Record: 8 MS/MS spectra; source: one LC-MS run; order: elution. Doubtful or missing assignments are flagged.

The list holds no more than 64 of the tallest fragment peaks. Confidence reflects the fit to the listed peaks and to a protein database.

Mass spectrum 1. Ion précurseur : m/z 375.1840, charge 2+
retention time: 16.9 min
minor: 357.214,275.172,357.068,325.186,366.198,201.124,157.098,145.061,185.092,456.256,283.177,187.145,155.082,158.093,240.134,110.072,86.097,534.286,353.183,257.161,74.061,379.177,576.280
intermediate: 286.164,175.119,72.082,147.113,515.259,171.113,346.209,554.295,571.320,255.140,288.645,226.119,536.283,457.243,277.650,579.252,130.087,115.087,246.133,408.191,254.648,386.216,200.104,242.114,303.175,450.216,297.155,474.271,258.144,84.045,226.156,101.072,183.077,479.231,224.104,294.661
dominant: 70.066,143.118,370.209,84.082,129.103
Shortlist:
1. AVEAGM[+15.9949]R 65%
2. anything else 35%
Observed mass: 748.353 Da
Identified fragments: y1+ 175.119, y3+ 379.177, y4+ 450.216, y5+ 579.252, b2+ 171.113, y1-NH3+ 158.093, y4-CH4SO+ 386.216, y5-CH4SO+ 515.259, b4-H2O+ 353.183, a2+ 143.118, Imm-V 72.082, Imm-E-H2O 84.045

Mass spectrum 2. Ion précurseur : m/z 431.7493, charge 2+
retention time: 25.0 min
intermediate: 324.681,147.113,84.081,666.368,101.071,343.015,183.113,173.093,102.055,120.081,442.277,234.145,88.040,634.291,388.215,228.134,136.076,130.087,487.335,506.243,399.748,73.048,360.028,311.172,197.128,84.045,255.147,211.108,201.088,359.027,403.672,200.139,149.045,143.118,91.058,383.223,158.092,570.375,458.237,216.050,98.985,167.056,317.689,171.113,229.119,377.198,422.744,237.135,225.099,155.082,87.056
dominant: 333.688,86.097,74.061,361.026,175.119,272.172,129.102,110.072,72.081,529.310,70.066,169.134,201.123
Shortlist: no reliable match
Observed mass: 861.484 Da

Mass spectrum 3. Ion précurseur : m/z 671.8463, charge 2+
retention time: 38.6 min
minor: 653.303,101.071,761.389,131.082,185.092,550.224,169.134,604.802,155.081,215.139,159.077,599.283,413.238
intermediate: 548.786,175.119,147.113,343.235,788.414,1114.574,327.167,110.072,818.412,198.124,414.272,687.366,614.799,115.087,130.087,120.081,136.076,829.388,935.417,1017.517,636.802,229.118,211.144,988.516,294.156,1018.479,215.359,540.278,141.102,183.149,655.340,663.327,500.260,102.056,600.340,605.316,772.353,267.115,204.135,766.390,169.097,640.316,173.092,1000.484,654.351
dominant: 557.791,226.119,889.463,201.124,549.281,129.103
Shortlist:
1. DIPQTTSGEAPVK 99%
Cleavages seen: 9 of 12; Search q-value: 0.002; Observed mass: 1341.678 Da
Identified fragments: y1+ 147.113, y3+ 343.235, y4+ 414.272, y6+ 600.340, y7+ 687.366, y8+ 788.414, y9+ 889.463, y10+ 1017.517, y11+ 1114.574, y11++ 557.791, b2+ 229.118, y1-H2O+ 129.103, y1-NH3+ 130.087, y10-NH3+ 1000.484, y10-H2O++ 500.260, y11-H2O++ 548.786, y11-NH3++ 549.281, a2+ 201.124, prec-NH3++ 663.327, internal AP-CO 141.102, internal AP 169.097, internal IP-CO 183.149, internal PQ-CO 198.124, internal IP 211.144, internal PQ 226.119, internal PQT 327.167, Imm-Q 101.071, Imm-E 102.056

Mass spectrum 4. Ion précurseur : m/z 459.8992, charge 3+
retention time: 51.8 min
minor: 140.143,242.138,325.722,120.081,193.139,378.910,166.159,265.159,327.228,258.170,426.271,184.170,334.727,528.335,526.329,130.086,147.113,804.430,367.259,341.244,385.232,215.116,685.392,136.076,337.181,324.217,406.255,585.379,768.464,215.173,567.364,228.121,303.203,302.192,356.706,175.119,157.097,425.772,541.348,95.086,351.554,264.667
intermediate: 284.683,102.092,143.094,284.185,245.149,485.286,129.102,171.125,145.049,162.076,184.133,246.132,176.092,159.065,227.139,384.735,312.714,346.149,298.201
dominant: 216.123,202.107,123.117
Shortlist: none found
Observed mass: 1376.676 Da

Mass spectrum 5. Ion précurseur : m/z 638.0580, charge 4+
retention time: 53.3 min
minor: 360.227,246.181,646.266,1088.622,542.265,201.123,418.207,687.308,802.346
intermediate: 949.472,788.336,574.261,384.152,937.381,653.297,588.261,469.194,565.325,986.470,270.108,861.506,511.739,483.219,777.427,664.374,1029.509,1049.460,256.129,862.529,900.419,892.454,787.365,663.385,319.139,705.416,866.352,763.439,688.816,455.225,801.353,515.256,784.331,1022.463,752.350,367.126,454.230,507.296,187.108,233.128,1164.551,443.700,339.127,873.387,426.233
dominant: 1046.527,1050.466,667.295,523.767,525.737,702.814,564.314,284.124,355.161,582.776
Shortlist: unknown
Observed mass: 2548.203 Da

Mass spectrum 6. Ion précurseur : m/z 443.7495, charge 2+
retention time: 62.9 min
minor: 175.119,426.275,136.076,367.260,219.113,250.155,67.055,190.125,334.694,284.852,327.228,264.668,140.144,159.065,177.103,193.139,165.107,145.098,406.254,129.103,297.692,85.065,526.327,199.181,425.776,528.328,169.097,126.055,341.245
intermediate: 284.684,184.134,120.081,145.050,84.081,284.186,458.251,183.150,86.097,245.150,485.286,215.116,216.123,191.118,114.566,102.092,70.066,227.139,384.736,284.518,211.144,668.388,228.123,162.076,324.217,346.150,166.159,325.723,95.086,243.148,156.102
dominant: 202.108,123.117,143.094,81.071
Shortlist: no confident match
Observed mass: 885.484 Da

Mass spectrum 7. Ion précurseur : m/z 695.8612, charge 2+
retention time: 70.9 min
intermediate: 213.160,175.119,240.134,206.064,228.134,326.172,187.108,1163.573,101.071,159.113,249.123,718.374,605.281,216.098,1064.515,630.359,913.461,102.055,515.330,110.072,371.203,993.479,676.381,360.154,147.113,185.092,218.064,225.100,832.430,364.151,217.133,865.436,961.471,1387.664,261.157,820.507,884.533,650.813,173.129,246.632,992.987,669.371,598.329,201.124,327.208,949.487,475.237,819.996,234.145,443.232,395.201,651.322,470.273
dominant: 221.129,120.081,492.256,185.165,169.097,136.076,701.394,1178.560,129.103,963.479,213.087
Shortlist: no peptide assigned
Observed mass: 1389.708 Da
Seems to contain ions of: VSAPDLISHGLSDDAIPGYR [z=3] - y1+ 175.119, b2+ 187.108, y3+ 395.201, y4+ 492.256, y6+ 676.381, y11+ 1163.573, y13+ 1387.664

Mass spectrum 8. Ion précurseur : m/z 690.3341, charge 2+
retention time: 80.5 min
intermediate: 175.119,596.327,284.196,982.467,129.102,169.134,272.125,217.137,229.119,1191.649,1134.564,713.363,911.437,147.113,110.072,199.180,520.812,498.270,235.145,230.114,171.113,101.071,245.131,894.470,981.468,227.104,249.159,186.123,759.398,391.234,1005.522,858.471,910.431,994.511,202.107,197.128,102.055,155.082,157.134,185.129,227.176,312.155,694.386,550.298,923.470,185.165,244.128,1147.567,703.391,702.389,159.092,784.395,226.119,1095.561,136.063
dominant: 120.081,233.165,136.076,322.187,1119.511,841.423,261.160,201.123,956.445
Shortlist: no confident match
Observed mass: 1378.654 Da

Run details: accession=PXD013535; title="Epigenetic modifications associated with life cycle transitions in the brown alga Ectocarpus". Sampled organism(s): Ectocarpus siliculosus. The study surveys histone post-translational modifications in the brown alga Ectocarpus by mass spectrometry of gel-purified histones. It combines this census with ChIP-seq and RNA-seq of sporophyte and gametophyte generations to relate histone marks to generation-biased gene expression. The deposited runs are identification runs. The protein sample was treated with trypsin for digestion. MS2 spectra: HCD, acquired on Q Exactive HF-X.